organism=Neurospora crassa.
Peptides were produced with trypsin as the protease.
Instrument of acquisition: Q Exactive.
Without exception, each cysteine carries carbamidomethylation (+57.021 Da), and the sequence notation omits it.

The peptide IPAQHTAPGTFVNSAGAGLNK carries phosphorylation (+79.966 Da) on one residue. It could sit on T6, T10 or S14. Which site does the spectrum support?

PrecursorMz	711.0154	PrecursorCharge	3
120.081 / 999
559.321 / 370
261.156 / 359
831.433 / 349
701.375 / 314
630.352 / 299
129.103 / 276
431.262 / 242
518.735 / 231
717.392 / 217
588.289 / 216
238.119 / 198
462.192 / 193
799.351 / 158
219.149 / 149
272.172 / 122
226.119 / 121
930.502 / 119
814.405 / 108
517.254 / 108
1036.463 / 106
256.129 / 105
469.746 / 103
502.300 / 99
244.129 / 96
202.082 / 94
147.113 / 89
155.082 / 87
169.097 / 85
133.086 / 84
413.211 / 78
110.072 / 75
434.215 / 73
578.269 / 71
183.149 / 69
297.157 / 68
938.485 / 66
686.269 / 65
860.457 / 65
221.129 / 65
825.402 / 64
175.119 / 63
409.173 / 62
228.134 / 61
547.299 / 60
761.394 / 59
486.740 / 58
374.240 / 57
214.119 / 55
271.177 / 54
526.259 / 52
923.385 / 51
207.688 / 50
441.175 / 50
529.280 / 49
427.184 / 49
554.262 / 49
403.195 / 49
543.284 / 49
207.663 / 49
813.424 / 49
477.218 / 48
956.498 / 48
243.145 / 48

The modification lies on T6, hence IPAQHT[Phospho]APGTFVNSAGAGLNK. ion(s): b9^2 at 477.218 and b7 at 799.351 | fits: T6 | does not fit: T10. T6 fits y8 at 717.392, b7 at 799.351 and y9 at 831.433; the alternative, S14, fails to.

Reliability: 0.99
Fragment ions: 110.072 imm. H, 120.081 imm. F, 129.103 y1-18, 147.113 y1, 155.082 PG internal, 169.097 PA internal, 183.149 a2, 202.082 NS internal, 214.119 VN internal, 226.119 APG internal, 228.134 LN internal, 238.119 PGT-18 internal, 243.145 y2-18, 244.129 y2-17, 256.129 PGT internal, 261.156 y2, 297.157 PAQ internal, 374.240 y3, 403.195 PGTF internal, 431.262 y4, 434.215 PAQH internal, 477.218 b9^2, 502.300 y5, 518.735 b10-18^2, 547.299 b5, 559.321 y6, 630.352 y7, 686.269 PAQHT[Phospho]A internal, 701.375 b7-98, 717.392 y8, 799.351 b7, 813.424 y9-18, 814.405 y9-17, 831.433 y9, 930.502 y10, 956.498 b10-98, 1036.463 b10-18